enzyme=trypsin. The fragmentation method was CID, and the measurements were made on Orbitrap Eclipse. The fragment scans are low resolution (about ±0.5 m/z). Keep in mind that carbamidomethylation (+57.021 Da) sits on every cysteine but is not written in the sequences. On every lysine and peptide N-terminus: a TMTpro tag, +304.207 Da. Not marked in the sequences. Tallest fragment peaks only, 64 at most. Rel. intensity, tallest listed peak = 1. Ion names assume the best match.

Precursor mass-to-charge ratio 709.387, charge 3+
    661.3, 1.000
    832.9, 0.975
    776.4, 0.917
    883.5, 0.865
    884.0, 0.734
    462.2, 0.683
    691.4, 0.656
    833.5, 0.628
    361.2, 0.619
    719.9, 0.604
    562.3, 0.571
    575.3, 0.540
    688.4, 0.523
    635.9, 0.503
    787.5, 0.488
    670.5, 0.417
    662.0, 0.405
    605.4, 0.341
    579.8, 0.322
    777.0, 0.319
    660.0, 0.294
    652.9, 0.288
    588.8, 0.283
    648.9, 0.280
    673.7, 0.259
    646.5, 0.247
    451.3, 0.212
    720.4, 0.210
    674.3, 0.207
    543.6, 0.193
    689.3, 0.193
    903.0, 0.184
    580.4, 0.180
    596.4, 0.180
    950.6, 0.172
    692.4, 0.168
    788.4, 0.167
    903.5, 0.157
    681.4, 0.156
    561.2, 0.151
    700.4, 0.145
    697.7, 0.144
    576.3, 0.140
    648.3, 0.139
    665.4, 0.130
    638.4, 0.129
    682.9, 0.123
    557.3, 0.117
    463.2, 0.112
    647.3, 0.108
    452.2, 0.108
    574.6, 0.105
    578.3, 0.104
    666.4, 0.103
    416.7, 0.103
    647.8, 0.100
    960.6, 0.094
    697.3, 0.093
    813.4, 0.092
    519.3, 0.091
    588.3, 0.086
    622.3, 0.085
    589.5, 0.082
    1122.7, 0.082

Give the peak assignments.
361.2 y3
462.2 y4
463.2 y4 M+1
557.3 y5-H2O
575.3 y5
576.3 y5 M+1
579.8 b7-H2O²⁺
588.8 b7²⁺
646.5 b3
647.3 b3 M+1
648.3 y11²⁺
661.3 b8-H2O²⁺
670.5 b8²⁺
688.4 y6
689.3 y6 M+1
719.9 b9²⁺
776.4 b10²⁺
787.5 y7
788.4 y7 M+1
832.9 b11²⁺
883.5 b12²⁺
903.0 b13-H2O²⁺
950.6 y8
960.6 b5

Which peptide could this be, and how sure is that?
LDLWQDTYVLLTGER, 99%

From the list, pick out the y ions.
y3, y4, y5, y6, y7, y8 and y11.